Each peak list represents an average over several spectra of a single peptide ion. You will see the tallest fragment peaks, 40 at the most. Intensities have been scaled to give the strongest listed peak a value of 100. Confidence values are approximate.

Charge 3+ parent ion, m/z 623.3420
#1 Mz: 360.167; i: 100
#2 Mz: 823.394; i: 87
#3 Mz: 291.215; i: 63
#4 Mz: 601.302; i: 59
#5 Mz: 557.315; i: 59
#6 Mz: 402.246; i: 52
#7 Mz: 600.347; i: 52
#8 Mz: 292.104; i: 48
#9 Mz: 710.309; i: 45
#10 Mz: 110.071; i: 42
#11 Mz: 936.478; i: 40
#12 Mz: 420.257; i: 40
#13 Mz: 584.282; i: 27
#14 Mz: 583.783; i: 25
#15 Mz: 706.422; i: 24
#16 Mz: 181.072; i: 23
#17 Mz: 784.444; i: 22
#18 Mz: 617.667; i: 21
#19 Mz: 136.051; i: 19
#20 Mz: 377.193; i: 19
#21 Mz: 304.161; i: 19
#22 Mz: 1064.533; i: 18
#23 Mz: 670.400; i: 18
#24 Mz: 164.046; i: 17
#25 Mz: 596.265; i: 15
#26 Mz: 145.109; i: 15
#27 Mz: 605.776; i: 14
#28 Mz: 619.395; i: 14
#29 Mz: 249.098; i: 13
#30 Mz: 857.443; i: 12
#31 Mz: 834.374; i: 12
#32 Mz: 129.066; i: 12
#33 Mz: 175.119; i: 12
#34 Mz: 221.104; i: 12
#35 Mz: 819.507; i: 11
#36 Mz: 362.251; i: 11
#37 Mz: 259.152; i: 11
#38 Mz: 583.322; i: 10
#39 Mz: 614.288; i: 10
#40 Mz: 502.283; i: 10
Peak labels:
- 291.215: y1 +K(itraq4)
- 420.257: y2 +E
- 557.315: y3 +H
- 670.400: y4 +L
- 784.444: y5 +N
- 259.152: b1 +(itraq4)-N
- 600.347: b4 +IEV
- 857.443: b6 +QE
- 402.246: y2-H2O
- 583.322: b4-NH3
- 617.667: precursor-NH3+++
- 110.071: immonium H
- 145.109: whole tag
Putative peptide: (itraq4)-NIEVQEQVNLHEK(itraq4)
Match probability: 99%
Backbone bonds with an ion: 8 of 12

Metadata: The specimen is from Plasmodium falciparum. Fragmentation technique: HCD.